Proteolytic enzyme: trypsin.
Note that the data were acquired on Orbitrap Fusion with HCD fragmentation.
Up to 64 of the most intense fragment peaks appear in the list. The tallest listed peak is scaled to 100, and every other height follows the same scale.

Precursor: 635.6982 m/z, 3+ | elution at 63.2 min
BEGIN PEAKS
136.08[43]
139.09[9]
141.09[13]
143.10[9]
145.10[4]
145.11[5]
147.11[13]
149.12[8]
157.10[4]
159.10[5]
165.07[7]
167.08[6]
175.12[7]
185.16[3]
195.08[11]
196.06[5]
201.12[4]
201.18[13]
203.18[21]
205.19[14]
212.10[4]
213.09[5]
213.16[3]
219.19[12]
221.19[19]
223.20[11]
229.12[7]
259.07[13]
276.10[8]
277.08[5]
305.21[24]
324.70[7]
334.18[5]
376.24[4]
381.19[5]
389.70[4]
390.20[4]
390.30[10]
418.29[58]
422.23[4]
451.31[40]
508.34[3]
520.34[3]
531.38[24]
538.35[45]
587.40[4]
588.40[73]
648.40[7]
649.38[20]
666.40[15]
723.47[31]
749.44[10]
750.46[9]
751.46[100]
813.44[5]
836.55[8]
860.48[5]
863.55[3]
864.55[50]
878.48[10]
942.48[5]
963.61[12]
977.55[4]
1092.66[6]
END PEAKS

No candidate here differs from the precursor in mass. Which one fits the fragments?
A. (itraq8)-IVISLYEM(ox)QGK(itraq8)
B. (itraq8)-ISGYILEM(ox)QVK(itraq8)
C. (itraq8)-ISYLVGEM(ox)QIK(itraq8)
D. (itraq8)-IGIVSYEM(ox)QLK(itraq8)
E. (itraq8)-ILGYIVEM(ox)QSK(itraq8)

Option E.

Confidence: 0.99
Peak identities: 136.08 [imm Y]; 185.16 [int. IV-CO]; 201.12 [int. VE-CO]; 213.16 [int. IV]; 229.12 [int. VE]; 259.07 [int. EM(ox)-H2O]; 277.08 [int. EM(ox)]; 324.70 [y3-H2O 2+]; 334.18 [int. LGY]; 390.30 [a1]; 418.29 [b1]; 451.31 [y1]; 520.34 [y2-H2O]; 531.38 [b2]; 538.35 [y2]; 588.40 [b3]; 648.40 [y3-H2O]; 649.38 [y3-NH3]; 666.40 [y3]; 723.47 [a4]; 749.44 [y4-CH4SO]; 751.46 [b4]; 813.44 [y4]; 836.55 [a5]; 864.55 [b5]; 878.48 [y5-CH4SO]; 942.48 [y5]; 963.61 [b6]; 977.55 [y6-CH4SO]; 1092.66 [b7]